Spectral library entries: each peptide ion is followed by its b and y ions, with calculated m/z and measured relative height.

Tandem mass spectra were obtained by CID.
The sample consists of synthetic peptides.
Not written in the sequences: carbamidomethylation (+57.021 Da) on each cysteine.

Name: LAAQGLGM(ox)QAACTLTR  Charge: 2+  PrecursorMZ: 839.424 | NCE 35
256.166, 1 "b3"
276.167, 8 "y2"
384.224, 6 "b4"
389.251, 10 "y3"
441.246, 4 "b5"
460.735, 1 "y8^2"
490.298, 24 "y4"
534.252, 1 "y9^2"
554.330, 11 "b6"
611.351, 3 "b7"
619.305, 2 "y11^2"
647.816, 10 "y12^2"
650.329, 50 "y5"
711.845, 40 "y13^2"
721.366, 52 "y6"
747.364, 71 "y14^2"
758.387, 8 "b8"
782.882, 2 "y15^2"
792.403, 36 "y7"
886.445, 10 "b9"
920.462, 30 "y8"
957.482, 19 "b10"
1028.519, 21 "b11"
1067.497, 20 "y9"
1124.519, 100 "y10"
1188.550, 12 "b12"
1237.603, 15 "y11"
1289.598, 6 "b13"
1294.624, 48 "y12"
1402.682, 8 "b14"
1422.683, 2 "y13"
1493.720, 1 "y14"
1503.729, 5 "b15"
1564.757, 1 "y15"

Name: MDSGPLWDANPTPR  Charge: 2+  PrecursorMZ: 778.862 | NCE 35
247.075, 1 "b2"
272.172, 6 "y2"
334.107, 1 "b3"
373.219, 3 "y3"
391.128, 1 "b4"
470.272, 34 "y4"
478.733, 1 "y8^2"
488.181, 1 "b5"
535.275, 1 "y9^2"
583.801, 12 "y10^2"
584.315, 28 "y5"
601.265, 8 "b6"
612.312, 9 "y11^2"
655.352, 32 "y6"
655.828, 32 "y12^2"
713.341, 6 "y13^2"
770.379, 100 "y7"
787.344, 5 "b7"
902.371, 8 "b8"
956.458, 27 "y8"
973.408, 8 "b9"
1069.542, 6 "y9"
1087.451, 16 "b10"
1166.595, 11 "y10"
1184.504, 1 "b11"
1223.617, 2 "y11"
1285.552, 5 "b12"
1310.649, 2 "y12"
1425.676, 1 "y13"

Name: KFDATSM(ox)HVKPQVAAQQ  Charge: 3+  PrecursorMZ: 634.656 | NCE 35
196.102, 1 "b3^2"
275.135, 2 "y2"
276.171, 1 "b2"
282.145, 1 "b5^2"
346.172, 1 "y3"
391.198, 2 "b3"
399.179, 1 "b7^2"
417.209, 1 "y4"
435.246, 1 "y8^2"
462.235, 1 "b4"
467.708, 4 "b8^2"
484.780, 1 "y9^2"
516.278, 1 "y5"
517.242, 10 "b9^2"
553.309, 2 "y10^2"
563.282, 5 "b5"
581.290, 6 "b10^2"
629.816, 1 "b11^2"
644.336, 1 "y6"
650.314, 1 "b6"
670.343, 1 "y12^2"
693.845, 3 "b12^2"
720.867, 1 "y13^2"
741.389, 3 "y7"
743.380, 14 "b13^2"
756.385, 3 "y14^2"
778.898, 14 "b14^2"
797.350, 3 "b7"
814.417, 52 "b15^2"
869.484, 11 "y8"
878.446, 100 "b16^2"
887.433, 21 "y16^2"
934.409, 2 "b8"
968.552, 1 "y9"
1033.477, 3 "b9"
1105.611, 1 "y10"
1161.572, 1 "b10"
1339.679, 1 "y12"
1627.826, 1 "b15"

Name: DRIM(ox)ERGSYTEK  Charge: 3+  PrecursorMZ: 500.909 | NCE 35
147.113, 6 "y1"
189.105, 1 "y3^2"
193.113, 1 "b3^2"
266.631, 1 "b4^2"
270.637, 1 "y4^2"
272.135, 3 "b2"
276.155, 3 "y2"
314.153, 1 "y5^2"
331.152, 1 "b5^2"
342.664, 1 "y6^2"
377.203, 4 "y3"
385.219, 2 "b3"
409.203, 5 "b6^2"
420.714, 12 "y7^2"
437.714, 1 "b7^2"
481.230, 9 "b8^2"
485.235, 3 "y8^2"
532.255, 3 "b4"
540.266, 3 "y4"
558.753, 2 "y9^2"
562.761, 14 "b9^2"
613.285, 24 "b10^2"
615.295, 13 "y10^2"
627.298, 2 "y5"
661.297, 6 "b5"
677.806, 100 "b11^2"
684.320, 7 "y6"
817.398, 1 "b6"
840.421, 1 "y7"
874.420, 1 "b7"
961.452, 1 "b8"
969.464, 1 "y8"
1116.499, 1 "y9"
1124.515, 1 "b9"
1225.563, 1 "b10"

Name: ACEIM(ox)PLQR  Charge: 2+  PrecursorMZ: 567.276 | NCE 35
175.119, 3 "y1"
232.075, 21 "b2"
257.161, 1 "y4^2"
303.178, 7 "y2"
330.679, 1 "y5^2"
361.118, 24 "b3"
387.221, 1 "y6^2"
416.262, 1 "y3"
451.742, 1 "y7^2"
474.202, 20 "b4"
513.314, 100 "y4"
531.757, 13 "y8^2"
621.237, 49 "b5"
660.350, 59 "y5"
718.290, 1 "b6"
773.434, 42 "y6"
831.374, 6 "b7"
902.476, 58 "y7"
959.432, 9 "b8"
1062.507, 1 "y8"